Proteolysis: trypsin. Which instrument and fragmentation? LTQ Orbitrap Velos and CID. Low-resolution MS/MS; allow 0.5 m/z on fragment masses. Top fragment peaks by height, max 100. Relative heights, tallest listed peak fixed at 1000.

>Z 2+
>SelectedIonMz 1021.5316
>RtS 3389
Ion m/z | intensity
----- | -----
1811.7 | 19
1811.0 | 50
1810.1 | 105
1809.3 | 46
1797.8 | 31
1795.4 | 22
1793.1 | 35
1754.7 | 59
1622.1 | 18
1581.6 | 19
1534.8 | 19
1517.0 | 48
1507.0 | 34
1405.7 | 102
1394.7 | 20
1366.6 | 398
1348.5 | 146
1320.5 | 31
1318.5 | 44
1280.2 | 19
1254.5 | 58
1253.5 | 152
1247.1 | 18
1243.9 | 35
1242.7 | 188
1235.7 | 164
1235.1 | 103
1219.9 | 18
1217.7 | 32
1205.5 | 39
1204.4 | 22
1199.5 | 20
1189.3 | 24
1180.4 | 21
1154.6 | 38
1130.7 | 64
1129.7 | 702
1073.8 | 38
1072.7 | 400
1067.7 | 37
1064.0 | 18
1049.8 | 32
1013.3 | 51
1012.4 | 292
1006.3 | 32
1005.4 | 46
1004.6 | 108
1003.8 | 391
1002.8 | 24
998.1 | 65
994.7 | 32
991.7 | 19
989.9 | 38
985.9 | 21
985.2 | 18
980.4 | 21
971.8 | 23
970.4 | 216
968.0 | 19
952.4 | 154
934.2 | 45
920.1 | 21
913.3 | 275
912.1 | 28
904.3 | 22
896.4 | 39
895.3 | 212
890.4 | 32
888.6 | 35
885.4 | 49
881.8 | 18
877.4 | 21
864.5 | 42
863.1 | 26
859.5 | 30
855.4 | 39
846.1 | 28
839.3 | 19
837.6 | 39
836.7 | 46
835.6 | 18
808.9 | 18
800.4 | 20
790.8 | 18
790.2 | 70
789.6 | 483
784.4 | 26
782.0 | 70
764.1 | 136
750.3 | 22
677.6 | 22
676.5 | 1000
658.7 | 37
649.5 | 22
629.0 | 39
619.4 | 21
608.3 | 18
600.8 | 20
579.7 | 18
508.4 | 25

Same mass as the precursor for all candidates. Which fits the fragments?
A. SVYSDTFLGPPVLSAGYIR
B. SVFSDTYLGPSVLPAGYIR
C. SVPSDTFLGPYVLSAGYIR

B - SVFSDTYLGPSVLPAGYIR. Matches (b and y ions) = 11 for A, 21 for B and 6 for C.

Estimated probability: 99%
Peak labels: 676.5 is y6, 677.6 is y6 isotope, 789.6 is y7, 800.4 is b7, 885.4 is a8, 888.6 is y8, 895.3 is b8-H2O, 896.4 is b8-H2O isotope, 913.3 is b8, 952.4 is b9-H2O, 970.4 is b9, 1012.4 is prec-H2O++, 1067.7 is b10, 1072.7 is y10, 1073.8 is y10 isotope, 1129.7 is y11, 1130.7 is y11 isotope, 1154.6 is b11, 1235.7 is b12-H2O, 1242.7 is y12, 1253.5 is b12, 1254.5 is b12 isotope, 1348.5 is b13-H2O, 1366.6 is b13, 1405.7 is y13, 1534.8 is b15